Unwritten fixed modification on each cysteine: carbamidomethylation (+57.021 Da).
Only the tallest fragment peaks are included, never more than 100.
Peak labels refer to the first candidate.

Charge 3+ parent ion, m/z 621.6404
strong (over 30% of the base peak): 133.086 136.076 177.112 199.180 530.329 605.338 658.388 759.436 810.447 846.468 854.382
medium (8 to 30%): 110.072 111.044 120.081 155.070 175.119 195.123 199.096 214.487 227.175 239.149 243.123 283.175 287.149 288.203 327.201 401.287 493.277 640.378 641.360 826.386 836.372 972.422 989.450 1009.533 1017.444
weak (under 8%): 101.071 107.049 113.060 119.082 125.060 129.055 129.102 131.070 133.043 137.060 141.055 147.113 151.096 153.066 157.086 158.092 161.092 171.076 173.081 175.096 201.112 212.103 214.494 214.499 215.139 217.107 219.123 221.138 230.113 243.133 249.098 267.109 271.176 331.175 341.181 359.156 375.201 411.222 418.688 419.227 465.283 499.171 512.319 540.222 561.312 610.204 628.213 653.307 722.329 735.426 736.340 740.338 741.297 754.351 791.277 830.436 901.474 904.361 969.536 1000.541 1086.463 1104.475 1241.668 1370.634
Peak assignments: Imm-Q = 101.071, Imm-H = 110.072, Imm-C(cam) = 133.043, Imm-Y = 136.076, y1-NH3 = 158.092, y1 = 175.119, a2 = 199.180, internal TQ-H2O = 212.103, internal IQ(+0.98)-CO = 215.139, b2 = 227.175, internal TQ = 230.113, internal IQ(+0.98) = 243.133, internal Q(+0.98)H = 267.109, y2-NH3 = 271.176, y2 = 288.203, internal TQE = 359.156, y3 = 401.287, b7-H2O++ = 418.688, a4 = 465.283, b4 = 493.277, internal HCSN = 499.171, y4-H2O = 512.319, y4 = 530.329, internal IQ(+0.98)HC = 540.222, y5-H2O = 640.378, y5-NH3 = 641.360, b5 = 653.307, y5 = 658.388, b6-H2O = 722.329, b6 = 740.338, y12++ = 754.351, y6 = 759.436, a7 = 826.386, b7-H2O = 836.372, y7 = 846.468, b7 = 854.382, a8 = 989.450, y8 = 1009.533, b8 = 1017.444, b9-H2O = 1086.463, b9 = 1104.475, y11 = 1370.634
Possible sequences:
* IIQ(+0.98)HCSNYSTQELLR (99%)
PTMs: deamidation on Q3
Molecular formula: C79H127N23O27S
Calculated mass: 1861.8992 Da
Precursor mass error: +0.1 ppm
Explained intensity: 56%
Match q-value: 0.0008
Protein's organism: Homo sapiens
Neutral mass: 1861.899 Da

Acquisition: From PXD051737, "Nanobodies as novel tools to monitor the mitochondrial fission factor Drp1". The sample was sourced from Homo sapiens. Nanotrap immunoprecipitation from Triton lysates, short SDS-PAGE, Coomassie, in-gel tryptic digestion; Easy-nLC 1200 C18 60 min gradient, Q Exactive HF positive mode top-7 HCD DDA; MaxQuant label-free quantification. Sample details: strain: U2OS; material: cell lysate pull-down (bound fraction); extract: nanotrap immunoprecipitation. The peptides result from digestion with trypsin. Mass spectrometer: Q Exactive HF. The software merged each recognised isotope cluster into one peak at charge 1.